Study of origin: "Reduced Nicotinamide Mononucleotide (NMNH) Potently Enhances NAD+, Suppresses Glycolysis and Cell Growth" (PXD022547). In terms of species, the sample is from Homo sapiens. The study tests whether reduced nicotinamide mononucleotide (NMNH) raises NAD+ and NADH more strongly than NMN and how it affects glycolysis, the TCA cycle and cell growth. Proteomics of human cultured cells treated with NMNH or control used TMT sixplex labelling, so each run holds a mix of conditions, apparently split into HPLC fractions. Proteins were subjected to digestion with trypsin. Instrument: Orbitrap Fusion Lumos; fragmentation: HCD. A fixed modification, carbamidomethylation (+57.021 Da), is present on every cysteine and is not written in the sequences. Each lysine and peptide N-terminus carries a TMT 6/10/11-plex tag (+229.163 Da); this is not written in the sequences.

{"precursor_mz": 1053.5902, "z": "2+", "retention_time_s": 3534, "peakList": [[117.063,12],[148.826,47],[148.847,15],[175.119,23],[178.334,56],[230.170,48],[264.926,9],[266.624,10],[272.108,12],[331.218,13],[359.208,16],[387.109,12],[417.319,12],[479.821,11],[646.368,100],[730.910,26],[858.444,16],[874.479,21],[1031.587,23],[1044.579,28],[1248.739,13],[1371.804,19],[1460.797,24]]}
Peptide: EFTQGVKPDWTIAR
Estimated confidence: fairly confident, 90%
Other possibilities: none
Share of listed intensity explained: 62% | Taxon: Homo sapiens | Measured neutral mass: 2105.166 Da | Order not fixed by the main ion series: F2-Q4, G5-K7, P8-D9, W10-T11, I12-A13
Fragment assignments: 175.119 (y(1)), 646.368 (y(5)), 858.444 (y(7)), 1371.804 (y(10)), 359.208 (b(1)), 1248.739 (b(7)), 1460.797 (b(9)), 730.910 (b(9)++), 874.479 (b(11)++), 331.218 (a(1)), 1044.579 (precursor-H2O++), 230.170 (whole tag)